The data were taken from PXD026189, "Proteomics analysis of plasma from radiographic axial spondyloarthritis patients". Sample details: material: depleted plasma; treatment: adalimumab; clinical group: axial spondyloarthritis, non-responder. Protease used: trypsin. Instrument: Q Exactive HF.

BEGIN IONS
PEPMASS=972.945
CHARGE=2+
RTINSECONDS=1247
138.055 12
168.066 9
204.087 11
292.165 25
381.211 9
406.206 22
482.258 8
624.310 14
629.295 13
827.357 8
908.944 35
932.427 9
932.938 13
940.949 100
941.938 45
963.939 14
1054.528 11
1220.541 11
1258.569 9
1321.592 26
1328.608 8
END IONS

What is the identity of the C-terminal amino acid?
K, that is, lysine.

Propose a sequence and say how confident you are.
YKNFATSNKM(ox)DM(ox)TFSK, probability 99%

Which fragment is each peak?
b2	292.165
b3	406.206
b5	624.310
p-H2O^2	963.939
y5	629.295
b9	1054.528
y3	381.211
y12-CH4SO	1328.608
y4	482.258
y14^2	827.357

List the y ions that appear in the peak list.
y3, y4, y5 and y14.

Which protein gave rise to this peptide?
Apolipoprotein B-100 (APOB, P04114), residues 1578 to 1593.

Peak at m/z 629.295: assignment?
The annotation at m/z 629.295 is y5, which stands for the last 5 residues (MTFSK), charge 1+.

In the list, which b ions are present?
b2, b3, b5 and b9.